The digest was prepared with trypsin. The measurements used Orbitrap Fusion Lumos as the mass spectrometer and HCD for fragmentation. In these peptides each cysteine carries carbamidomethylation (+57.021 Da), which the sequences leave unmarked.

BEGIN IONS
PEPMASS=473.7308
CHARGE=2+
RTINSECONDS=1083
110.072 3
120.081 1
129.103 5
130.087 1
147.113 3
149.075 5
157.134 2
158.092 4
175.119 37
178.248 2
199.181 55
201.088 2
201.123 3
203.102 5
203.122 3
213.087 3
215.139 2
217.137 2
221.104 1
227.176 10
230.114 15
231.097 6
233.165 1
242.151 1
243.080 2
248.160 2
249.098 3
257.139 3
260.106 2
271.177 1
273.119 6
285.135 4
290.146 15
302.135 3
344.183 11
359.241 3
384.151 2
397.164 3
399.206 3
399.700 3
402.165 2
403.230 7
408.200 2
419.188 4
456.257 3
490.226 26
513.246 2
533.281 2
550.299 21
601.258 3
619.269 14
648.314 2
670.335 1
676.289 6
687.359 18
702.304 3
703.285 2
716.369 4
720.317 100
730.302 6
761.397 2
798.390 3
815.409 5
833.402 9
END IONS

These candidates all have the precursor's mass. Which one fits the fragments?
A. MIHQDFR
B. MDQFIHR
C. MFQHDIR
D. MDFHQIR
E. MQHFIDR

Choice E (MQHFIDR).

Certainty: almost certain, 99%
Assignments: y1 at 175.119, y4 at 550.299, y5 at 687.359, y2 at 290.146, y5 2+ at 344.183, y3 at 403.230, y2-NH3 at 273.119, y6 at 815.409, y1-NH3 at 158.092, y6-NH3 2+ at 399.700, y6-H2O 2+ at 399.206, y6-NH3 at 798.390, Imm-H at 110.072, b3 at 397.164, b2-NH3 at 243.080, HFID internal at 513.246, b2 at 260.106, Imm-F at 120.081, y5-NH3 at 670.335
Probably mixed in: LITEAEDR (2+, m/z 473.75): b2 at 227.176, y3 at 419.188, y4 at 490.226, y5 at 619.269, y6 at 720.317, y7 at 833.402